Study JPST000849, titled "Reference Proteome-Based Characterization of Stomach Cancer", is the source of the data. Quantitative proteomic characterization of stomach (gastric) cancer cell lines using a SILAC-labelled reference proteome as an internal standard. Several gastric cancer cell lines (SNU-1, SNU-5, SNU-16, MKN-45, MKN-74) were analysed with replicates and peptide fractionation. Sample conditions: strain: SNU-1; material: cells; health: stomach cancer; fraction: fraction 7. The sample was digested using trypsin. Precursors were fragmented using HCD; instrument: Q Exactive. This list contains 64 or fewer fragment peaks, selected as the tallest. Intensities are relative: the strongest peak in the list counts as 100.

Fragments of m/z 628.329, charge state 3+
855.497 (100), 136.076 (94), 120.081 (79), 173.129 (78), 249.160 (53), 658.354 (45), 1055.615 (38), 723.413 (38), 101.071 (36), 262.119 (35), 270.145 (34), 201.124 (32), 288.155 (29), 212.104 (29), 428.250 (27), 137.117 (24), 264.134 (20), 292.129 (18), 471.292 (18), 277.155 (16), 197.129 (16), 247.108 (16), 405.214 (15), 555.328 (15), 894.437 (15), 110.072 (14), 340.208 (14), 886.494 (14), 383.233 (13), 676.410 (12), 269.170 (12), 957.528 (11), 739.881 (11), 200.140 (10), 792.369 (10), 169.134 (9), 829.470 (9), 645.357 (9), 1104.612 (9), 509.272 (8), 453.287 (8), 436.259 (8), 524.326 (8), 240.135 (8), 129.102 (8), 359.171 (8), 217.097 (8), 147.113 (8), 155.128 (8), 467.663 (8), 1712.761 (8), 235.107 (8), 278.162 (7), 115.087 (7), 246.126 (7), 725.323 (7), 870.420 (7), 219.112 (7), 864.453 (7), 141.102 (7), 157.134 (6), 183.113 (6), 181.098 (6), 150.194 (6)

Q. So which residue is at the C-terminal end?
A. Residue: lysine (K).

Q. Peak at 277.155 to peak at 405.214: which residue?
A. gap=128.059; residue=glutamine (Q); residue mass=128.059

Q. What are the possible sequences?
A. LYQYPNFAGPHAALANK[Label:13C(6)15N(2)] [99%]

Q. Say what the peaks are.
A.
immonium Y	136.08
immonium F	120.08
a2	249.16
y13++	658.35
immonium Q	101.07
y1-H2O	137.12
b2	277.16
b3	405.21
immonium H	110.07
y3	340.21
y9	886.49
y2	269.17
y10	957.53
y14++	739.88
y8	829.47
y11	1104.61
y4	453.29
y4-NH3	436.26
y5	524.33
PNF internal	359.17
y1	155.13